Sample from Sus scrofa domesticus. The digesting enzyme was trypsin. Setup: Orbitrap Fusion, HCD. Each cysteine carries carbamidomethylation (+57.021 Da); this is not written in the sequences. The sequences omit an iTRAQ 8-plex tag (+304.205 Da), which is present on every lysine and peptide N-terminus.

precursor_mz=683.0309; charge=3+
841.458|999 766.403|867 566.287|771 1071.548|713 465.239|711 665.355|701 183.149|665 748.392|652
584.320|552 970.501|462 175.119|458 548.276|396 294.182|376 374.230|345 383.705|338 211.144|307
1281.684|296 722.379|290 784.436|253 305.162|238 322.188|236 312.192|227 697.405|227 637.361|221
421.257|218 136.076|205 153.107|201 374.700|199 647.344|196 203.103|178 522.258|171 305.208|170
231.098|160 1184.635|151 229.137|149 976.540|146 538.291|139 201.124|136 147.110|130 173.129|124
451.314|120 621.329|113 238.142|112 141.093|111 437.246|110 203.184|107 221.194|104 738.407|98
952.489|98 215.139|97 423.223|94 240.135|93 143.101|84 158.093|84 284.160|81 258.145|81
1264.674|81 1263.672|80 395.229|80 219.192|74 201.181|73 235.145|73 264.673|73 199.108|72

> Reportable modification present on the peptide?
No, there is none to report.

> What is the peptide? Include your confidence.
CTVTPLTEGSLYVFR
How sure: secure, 99%
Could also be: none

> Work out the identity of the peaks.
- Y immonium, 136.076
- y1-NH3, 158.093
- int. TV-CO, 173.129
- y1, 175.119
- int. PL-CO, 183.149
- int. TP, 199.108
- int. TV, 201.124
- int. TE-CO, 203.103
- int. PL, 211.144
- int. LT, 215.139
- int. TE, 231.098
- int. GSL-H2O, 240.135
- int. GSL, 258.145
- int. TPL-H2O, 294.182
- y2-NH3, 305.162
- int. TPL, 312.192
- y2, 322.188
- y3, 421.257
- a1, 437.246
- b1, 465.239
- a2, 538.291
- b2-H2O, 548.276
- b2, 566.287
- y4, 584.320
- a3, 637.361
- b3-H2O, 647.344
- b3, 665.355
- y5, 697.405
- b4-H2O, 748.392
- b4, 766.403
- y6, 784.436
- y7, 841.458
- y8-H2O, 952.489
- y8, 970.501
- b6, 976.540
- y9, 1071.548
- y10, 1184.635
- y11, 1281.684

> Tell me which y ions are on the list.
y1, y2, y3, y4, y5, y6, y7, y8, y9, y10 and y11.

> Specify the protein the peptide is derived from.
Titin (A0A480SN35), residues 8917 to 8931 (shared; other genes: 18).